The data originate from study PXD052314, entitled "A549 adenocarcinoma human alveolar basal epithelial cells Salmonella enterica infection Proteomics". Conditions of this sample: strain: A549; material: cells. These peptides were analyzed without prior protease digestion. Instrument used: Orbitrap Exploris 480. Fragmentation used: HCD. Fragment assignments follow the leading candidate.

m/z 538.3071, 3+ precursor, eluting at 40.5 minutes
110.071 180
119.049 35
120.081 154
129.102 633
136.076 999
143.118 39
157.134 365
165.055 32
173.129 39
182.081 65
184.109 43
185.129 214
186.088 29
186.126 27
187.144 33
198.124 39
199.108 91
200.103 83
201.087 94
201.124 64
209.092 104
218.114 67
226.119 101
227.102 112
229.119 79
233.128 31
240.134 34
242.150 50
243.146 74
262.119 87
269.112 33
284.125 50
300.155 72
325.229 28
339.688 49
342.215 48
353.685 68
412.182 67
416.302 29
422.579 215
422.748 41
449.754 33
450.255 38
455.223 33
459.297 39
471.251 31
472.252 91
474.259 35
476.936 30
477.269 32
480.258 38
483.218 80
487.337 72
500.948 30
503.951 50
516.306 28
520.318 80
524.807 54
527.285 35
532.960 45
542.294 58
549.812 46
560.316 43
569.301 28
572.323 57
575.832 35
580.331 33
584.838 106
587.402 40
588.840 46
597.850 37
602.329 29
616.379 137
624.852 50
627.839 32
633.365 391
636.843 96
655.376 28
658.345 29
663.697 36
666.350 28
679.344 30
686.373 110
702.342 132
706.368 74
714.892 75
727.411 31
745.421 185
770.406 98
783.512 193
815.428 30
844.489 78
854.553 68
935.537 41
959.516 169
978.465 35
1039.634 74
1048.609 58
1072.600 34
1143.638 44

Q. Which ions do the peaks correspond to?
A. 218.114 -> y2, 459.297 -> y4, 783.512 -> y7, 854.553 -> y8, 1039.634 -> y10, 520.318 -> y10^2+, 584.838 -> y11^2+, 633.365 -> y12^2+, 422.579 -> y12^3+, 714.892 -> y13^2+, 476.936 -> y13^3+, 185.129 -> b2, 200.103 -> y2-H2O, 201.087 -> y2-NH3, 575.832 -> y11-H2O^2+, 624.852 -> y12-NH3^2+, 569.301 -> b11-NH3^2+, 157.134 -> a2, 284.125 -> int PEG, 412.182 -> int PEGQ, 483.218 -> int PEGQA, 136.076 -> immonium Y, 477.269 -> y13^3+ 13C

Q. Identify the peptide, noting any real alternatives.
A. ALYPEGQAPVKKIQA (99%)